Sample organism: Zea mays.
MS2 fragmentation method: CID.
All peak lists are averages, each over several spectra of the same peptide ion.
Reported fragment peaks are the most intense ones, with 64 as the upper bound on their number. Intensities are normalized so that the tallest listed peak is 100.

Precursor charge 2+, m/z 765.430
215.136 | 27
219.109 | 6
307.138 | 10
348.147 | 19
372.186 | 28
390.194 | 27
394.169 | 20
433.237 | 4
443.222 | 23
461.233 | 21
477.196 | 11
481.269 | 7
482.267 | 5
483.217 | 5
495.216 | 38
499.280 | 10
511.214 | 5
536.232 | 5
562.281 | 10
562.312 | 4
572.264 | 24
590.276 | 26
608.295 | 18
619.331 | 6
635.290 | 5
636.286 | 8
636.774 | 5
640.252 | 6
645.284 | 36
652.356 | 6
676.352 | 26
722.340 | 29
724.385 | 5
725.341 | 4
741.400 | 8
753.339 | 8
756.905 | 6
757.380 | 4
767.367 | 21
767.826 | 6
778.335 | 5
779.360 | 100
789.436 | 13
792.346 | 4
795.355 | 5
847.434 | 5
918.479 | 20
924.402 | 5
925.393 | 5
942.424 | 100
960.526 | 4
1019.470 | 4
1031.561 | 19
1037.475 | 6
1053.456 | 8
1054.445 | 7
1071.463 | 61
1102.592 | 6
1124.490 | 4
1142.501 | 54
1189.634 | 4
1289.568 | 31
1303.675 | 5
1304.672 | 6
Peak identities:
481.27,b5-H2O
482.27,b5-H2O isotope
499.28,b5
562.31,y5
619.33,y6
676.35,y7
724.39,b7-NH3
741.40,b7
756.91,precursor-NH3++
789.44,y8
918.48,y9
1031.56,y10
1102.59,y11
1189.63,y12
1303.68,y13
1304.67,y13 isotope
Call: LINSAIELGGSSIQK - probable
Modified residues: none
Molecular formula: C66H116N18O23
Intensity explained: 15%
Backbone bonds with an ion: 9 of 14